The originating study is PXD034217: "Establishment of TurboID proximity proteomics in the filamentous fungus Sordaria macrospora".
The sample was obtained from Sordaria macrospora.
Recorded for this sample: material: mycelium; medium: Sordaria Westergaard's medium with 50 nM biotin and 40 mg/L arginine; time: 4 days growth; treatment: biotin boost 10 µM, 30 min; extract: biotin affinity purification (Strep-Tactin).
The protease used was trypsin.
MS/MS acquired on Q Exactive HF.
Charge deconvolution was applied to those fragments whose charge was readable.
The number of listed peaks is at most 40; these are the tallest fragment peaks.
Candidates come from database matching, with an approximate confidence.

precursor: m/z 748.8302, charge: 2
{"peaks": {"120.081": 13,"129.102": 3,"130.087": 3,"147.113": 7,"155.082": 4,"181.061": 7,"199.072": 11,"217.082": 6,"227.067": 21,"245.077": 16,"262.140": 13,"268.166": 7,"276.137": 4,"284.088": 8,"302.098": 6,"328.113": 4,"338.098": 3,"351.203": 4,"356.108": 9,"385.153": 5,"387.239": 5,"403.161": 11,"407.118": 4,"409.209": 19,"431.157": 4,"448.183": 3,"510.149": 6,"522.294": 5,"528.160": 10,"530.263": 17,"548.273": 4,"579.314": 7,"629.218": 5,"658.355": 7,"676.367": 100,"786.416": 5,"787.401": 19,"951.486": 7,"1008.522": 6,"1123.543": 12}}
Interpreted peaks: 147.113 y1 | 262.140 y2 | 409.209 y3 | 522.294 y4 | 579.314 y5 | 676.367 y6 | 951.486 y8 | 1008.522 y9 | 1123.543 y10 | 245.077 b2 | 129.102 y1-H2O | 130.087 y1-NH3 | 658.355 y6-H2O | 786.416 y7-H2O | 787.401 y7-NH3 | 227.067 b2-H2O | 356.108 b3-H2O | 528.160 b5-H2O | 217.082 a2 | 155.082 internal-PG | 268.166 internal-PGL | 276.137 internal-FQ | 284.088 internal-EN(+0.98)G-H2O | 302.098 internal-EN(+0.98)G | 448.183 internal-N(+0.98)GFQ | 530.263 internal-PGLFD | 120.081 imm F
Proposed sequence: EDEN(+0.98)GFQPGLFDK - 99%
Precursor mass error: -0.6 ppm
Explained intensity: 83%
Bond coverage: 10 of 12
Protein: Biotin carboxylase (SMACR_09567, A0A8S8ZG96)
Location: 1874-1886
Organism: Sordaria macrospora
Precursor neutral mass: 1495.646 Da